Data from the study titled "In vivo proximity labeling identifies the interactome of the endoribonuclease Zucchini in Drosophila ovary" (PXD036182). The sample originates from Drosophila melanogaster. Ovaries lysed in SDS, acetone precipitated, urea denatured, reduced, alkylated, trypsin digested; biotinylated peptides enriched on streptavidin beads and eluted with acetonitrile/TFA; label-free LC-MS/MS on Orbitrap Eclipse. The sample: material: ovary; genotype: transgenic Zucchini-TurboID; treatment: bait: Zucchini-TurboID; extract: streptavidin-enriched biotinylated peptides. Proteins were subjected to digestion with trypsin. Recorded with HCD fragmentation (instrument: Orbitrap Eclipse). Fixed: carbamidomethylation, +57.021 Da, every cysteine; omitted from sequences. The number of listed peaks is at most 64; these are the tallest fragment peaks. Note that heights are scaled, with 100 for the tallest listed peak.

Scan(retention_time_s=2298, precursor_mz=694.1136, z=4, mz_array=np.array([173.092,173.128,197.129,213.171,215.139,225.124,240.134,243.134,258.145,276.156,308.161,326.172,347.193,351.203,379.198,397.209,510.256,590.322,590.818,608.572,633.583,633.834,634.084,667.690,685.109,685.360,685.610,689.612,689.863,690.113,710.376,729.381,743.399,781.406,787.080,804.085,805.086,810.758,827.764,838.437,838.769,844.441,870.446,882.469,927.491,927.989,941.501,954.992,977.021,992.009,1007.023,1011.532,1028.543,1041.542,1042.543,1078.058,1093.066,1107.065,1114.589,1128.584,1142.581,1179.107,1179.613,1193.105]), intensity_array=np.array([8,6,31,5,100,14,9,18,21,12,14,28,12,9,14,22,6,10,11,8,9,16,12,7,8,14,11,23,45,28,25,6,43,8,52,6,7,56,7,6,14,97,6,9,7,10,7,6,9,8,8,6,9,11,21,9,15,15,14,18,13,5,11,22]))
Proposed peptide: ELTAMVQKRFNFETGRIELYAEK - very high, 99%
Theoretical neutral mass: 2772.4269 Da | Precursor error: -0.6 ppm
Assigned peaks:
215.14: a2
844.44: y21 3+
810.76: y20 3+
787.08: y19 3+
689.86: p-NH3 4+
743.40: y18 3+
690.11: p-NH3 4+ M+1
326.17: b3-H2O
710.38: y17 3+
689.61: p-H2O 4+
397.21: b4-H2O
258.15: y2-H2O
243.13: b2
633.83: y21 4+ M+1
225.12: b2-H2O
1114.59: y18 2+
276.16: y2
347.19: y3
634.08: y21 4+ M+2
590.32: y10 2+
633.58: y21 4+
173.09: int TA
667.69: y16 3+
1011.53: b17 2+
954.99: b16 2+
510.26: y4